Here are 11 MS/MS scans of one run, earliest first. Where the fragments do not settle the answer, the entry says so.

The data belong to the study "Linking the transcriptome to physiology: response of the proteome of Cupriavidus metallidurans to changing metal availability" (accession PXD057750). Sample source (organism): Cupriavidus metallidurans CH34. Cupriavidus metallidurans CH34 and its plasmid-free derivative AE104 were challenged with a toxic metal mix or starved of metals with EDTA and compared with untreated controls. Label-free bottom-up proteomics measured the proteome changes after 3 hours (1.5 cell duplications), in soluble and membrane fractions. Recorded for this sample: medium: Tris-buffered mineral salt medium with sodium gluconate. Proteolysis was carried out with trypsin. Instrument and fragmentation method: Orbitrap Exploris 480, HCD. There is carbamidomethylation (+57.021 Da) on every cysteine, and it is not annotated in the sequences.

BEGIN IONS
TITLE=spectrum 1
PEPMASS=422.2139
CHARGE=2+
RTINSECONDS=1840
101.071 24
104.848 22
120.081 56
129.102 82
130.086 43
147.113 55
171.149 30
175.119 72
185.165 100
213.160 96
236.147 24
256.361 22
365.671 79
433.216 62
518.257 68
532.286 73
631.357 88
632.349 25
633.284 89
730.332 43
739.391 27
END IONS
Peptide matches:
- LPDVEDR	90%
Monoisotopic mass: 842.4134 Da | Matched intensity: 30%
Ion assignments: 175.12 -> y1 | 365.67 -> y6++ | 518.26 -> y4 | 633.28 -> y5 | 730.33 -> y6

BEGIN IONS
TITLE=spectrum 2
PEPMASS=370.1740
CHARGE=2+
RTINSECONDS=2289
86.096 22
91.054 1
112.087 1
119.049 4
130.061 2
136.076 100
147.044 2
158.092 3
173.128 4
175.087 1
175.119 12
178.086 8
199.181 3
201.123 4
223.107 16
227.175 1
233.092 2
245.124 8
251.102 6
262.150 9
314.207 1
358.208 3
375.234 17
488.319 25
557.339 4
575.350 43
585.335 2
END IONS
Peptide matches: no peptide assigned

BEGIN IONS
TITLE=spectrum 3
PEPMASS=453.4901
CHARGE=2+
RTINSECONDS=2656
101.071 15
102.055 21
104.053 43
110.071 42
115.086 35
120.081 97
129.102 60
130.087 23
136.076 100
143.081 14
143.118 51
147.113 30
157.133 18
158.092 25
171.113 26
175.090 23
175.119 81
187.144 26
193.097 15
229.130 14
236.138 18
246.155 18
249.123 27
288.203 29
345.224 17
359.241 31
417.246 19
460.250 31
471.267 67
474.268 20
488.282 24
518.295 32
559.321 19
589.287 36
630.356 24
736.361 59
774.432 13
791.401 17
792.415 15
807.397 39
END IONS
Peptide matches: none found

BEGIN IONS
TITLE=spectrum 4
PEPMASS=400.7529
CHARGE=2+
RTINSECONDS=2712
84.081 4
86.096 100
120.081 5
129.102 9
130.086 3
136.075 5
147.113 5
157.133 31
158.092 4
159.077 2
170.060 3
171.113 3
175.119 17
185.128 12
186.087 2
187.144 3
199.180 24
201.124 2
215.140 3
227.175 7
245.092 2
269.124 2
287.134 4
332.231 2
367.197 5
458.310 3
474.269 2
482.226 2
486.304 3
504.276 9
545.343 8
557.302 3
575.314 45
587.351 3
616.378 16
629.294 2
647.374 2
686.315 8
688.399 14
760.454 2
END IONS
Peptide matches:
- ALASAVLR	70%
- something unlisted	30%
Ion assignments: 86.10 -> imm(L/I) | 157.13 -> a2 | 158.09 -> y1-NH3 | 159.08 -> AS internal | 175.12 -> y1 | 185.13 -> b2 | 458.31 -> y4 | 545.34 -> y5 | 616.38 -> y6
Likely also present: LGFDGYK (2+), giving 147.11 -> y1 | 171.11 -> b2 | 367.20 -> y3 | 482.23 -> y4 | 629.29 -> y5 | 686.32 -> y6

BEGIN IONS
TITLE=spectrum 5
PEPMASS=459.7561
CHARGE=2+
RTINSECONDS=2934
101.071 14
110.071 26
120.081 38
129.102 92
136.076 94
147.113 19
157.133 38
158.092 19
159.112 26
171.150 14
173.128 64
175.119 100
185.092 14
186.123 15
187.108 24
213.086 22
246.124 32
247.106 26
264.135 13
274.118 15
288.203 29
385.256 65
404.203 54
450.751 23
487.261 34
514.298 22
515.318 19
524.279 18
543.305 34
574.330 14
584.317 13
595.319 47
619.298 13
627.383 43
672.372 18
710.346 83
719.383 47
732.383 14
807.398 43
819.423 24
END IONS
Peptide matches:
- QYLEPLR	90%
Monoisotopic mass: 917.4971 Da | Matched intensity: 32%
Ion assignments: 101.07 -> a1 | 136.08 -> imm(Y) | 158.09 -> y1-NH3 | 175.12 -> y1 | 264.14 -> a2 | 274.12 -> b2-H2O | 288.20 -> y2 | 385.26 -> y3 | 450.75 -> parent-H2O++ | 514.30 -> y4 | 627.38 -> y5
Likely also present: LPDAFTTR (2+), giving 524.28 -> y4 | 595.32 -> y5 | 710.35 -> y6 | 807.40 -> y7

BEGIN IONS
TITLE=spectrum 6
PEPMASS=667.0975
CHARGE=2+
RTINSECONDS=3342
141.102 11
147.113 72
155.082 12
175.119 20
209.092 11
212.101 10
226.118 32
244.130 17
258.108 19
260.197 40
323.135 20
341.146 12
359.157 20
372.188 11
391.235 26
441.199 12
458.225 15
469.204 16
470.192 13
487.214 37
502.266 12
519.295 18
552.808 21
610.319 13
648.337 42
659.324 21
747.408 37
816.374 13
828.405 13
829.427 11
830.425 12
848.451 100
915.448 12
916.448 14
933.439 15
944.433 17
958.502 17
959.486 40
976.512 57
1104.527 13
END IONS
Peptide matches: no peptide assigned

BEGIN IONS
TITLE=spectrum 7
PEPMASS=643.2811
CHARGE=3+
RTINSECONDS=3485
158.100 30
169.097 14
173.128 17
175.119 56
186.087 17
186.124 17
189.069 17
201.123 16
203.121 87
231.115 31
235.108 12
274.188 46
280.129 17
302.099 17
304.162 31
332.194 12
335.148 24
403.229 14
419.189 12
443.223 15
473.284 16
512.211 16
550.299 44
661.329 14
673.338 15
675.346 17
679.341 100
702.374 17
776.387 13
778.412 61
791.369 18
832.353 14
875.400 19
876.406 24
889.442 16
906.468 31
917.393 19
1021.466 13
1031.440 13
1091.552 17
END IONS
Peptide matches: not identified

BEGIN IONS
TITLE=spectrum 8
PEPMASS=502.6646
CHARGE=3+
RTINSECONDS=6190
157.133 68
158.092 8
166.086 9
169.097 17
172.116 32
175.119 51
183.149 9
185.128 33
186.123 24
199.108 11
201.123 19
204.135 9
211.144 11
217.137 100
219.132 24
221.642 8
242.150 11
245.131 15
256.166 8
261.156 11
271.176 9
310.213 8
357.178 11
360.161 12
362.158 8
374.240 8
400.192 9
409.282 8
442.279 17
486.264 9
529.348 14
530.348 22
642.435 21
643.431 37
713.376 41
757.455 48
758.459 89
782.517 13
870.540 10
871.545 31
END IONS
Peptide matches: no peptide assigned

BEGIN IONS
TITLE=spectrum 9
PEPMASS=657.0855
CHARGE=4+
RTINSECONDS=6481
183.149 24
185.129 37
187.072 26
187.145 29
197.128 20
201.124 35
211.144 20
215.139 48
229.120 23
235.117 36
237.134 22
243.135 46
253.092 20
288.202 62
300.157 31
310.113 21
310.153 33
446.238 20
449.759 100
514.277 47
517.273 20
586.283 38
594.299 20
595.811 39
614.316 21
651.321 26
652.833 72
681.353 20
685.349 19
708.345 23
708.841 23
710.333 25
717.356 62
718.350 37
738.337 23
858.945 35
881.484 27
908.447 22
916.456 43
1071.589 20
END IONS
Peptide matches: unassigned

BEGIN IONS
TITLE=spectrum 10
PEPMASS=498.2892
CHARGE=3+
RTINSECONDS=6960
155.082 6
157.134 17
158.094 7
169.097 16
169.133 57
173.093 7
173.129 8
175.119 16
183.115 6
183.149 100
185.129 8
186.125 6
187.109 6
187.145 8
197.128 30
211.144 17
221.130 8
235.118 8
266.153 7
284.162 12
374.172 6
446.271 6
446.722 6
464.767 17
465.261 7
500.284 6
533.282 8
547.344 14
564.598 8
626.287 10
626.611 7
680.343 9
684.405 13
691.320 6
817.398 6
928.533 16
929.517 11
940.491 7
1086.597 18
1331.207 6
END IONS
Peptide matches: no confident match

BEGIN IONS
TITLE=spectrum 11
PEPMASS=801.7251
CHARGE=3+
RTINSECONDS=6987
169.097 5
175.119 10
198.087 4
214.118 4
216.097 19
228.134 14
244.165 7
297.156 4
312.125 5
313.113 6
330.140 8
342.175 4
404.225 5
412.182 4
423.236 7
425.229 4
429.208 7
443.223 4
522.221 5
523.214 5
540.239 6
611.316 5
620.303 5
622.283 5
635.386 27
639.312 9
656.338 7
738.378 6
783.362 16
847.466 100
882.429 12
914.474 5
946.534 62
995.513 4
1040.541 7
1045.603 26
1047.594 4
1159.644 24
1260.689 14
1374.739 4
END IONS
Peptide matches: unidentified